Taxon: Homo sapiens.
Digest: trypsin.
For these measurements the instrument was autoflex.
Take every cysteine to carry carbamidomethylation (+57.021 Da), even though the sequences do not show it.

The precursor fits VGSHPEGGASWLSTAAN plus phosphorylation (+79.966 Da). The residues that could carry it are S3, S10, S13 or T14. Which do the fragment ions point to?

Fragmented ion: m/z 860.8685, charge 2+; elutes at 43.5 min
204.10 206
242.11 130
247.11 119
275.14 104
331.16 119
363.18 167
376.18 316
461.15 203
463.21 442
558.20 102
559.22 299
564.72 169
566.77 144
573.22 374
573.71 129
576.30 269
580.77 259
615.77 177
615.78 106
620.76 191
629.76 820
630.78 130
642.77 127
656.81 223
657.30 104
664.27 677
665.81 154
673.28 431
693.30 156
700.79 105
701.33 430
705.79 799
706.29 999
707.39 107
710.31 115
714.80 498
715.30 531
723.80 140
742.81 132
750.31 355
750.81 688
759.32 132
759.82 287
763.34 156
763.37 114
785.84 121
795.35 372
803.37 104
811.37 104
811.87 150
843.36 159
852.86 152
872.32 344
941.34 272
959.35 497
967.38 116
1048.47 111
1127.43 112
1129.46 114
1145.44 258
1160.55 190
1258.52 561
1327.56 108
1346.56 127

Ion evidence (b4 at 461.15, b5 at 558.20 and b9 at 872.32) fits S3, not S10. On the basis of b12++ at 629.76, b10 at 959.35 and b12 at 1258.52, the site that fits is S3, not S13. b12++ at 629.76, b10 at 959.35 and b12 at 1258.52 can be matched with the modification on S3, but not with it on T14. Localized to S3: VGS(ph)HPEGGASWLSTAAN.

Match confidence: firm, 99%
Fragment assignments:
204.10	y2
275.14	y3
363.18	b4-H3PO4
376.18	y4
461.15	b4
463.21	y5
558.20	b5
573.22	b11++
576.30	y6
580.77	b12-H3PO4++
620.76	b12-H2O++
629.76	b12++
664.27	b13-H2O++
673.28	b13++
714.80	b14-H2O++
715.30	b14-H2O++ isotope
723.80	b14++
750.31	b15-H2O++
759.32	b15++
785.84	b16-H2O++
811.87	parent-H3PO4++
872.32	b9
941.34	b10-H2O
959.35	b10
1127.43	b11-H2O
1145.44	b11
1160.55	b12-H3PO4
1258.52	b12
1327.56	b13-H2O